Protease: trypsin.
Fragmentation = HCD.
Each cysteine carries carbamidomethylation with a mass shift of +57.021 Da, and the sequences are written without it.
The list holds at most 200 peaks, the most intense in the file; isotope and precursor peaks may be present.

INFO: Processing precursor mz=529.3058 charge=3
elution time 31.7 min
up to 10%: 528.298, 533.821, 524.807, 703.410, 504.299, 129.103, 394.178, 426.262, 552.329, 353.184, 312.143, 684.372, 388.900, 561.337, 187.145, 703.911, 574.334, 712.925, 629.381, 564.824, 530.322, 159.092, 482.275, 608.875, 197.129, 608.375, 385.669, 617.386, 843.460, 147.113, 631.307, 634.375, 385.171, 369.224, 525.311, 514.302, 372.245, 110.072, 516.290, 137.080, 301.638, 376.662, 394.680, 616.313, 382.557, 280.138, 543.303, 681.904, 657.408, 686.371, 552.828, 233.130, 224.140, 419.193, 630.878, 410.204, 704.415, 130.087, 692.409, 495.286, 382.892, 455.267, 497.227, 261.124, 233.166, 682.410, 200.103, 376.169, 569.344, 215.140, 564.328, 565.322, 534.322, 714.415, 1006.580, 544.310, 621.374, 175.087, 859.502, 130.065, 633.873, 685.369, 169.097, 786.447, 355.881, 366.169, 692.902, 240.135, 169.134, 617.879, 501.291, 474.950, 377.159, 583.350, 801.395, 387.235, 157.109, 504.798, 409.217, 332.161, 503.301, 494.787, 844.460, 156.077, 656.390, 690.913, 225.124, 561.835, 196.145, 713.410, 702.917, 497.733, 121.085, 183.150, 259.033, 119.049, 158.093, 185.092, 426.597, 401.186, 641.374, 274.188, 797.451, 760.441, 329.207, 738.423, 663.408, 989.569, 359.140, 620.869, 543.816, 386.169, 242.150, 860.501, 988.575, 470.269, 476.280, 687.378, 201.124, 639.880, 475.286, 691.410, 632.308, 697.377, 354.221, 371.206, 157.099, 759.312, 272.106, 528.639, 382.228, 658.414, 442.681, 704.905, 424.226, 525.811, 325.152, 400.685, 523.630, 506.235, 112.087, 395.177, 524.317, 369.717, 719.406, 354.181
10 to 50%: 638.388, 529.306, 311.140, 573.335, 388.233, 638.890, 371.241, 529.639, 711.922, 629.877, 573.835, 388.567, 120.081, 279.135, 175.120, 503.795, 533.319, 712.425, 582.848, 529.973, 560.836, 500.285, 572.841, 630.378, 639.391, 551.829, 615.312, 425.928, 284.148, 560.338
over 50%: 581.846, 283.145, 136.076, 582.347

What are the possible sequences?
YFLPPGVRREPVR
Confidence: 0.99

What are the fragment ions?
y10(2+) = 581.846, a2 = 283.145, immonium Y = 136.076, y10(2+)+i = 582.347, y11(2+) = 638.388, parent(3+) = 529.306, b2 = 311.140, y10-17(2+) = 573.335, y10(3+) = 388.233, y11(2+)+i = 638.890, y3 = 371.241, parent(3+)+i = 529.639, y12(2+) = 711.922, y11-17(2+) = 629.877, y10-17(2+)+i = 573.835, y10(3+)+i = 388.567, immonium F = 120.081, y1 = 175.120, y9(2+) = 533.319, y12(2+)+i = 712.425, y10(2+)+2i = 582.848, parent(3+)+2i = 529.973, y4 = 500.285, y10-18(2+) = 572.841, y11-17(2+)+i = 630.378, y11(2+)+2i = 639.391, y11(3+) = 425.928, a2+i = 284.148, y9(2+)+i = 533.821, y9-17(2+) = 524.807, y12-17(2+) = 703.410, int GV-28 = 129.103, y11(3+)+i = 426.262, b2+i = 312.143, y10(3+)+2i = 388.900, y12-17(2+)+i = 703.911, y10-17(2+)+2i = 574.334, y12(2+)+2i = 712.925, y11-18(2+) = 629.381, y4-18 = 482.275, int PV = 197.129, y9-17(2+)+i = 525.311, y3+i = 372.245, immonium Y+i = 137.080, y11-17(2+)+2i = 630.878, y12-17(2+)+2i = 704.415, int FLPP = 455.267, y9(2+)+2i = 534.322, int PV-28 = 169.134, y4+i = 501.291, y12(3+) = 474.950, y10(2+)+3i = 583.350, y1-18 = 157.109, y5 = 656.390, y12-18(2+) = 702.917, immonium F+i = 121.085, y1-17 = 158.093, y11(3+)+2i = 426.597, y2 = 274.188, int PPGVRR = 663.408, b9(2+) = 543.816, y8-17(2+) = 476.280, y12(3+)+i = 475.286, int GV = 157.099, b3 = 424.226, y9-17(2+)+2i = 525.811, parent-17(3+) = 523.630, immonium R-17 = 112.087, y9-18(2+) = 524.317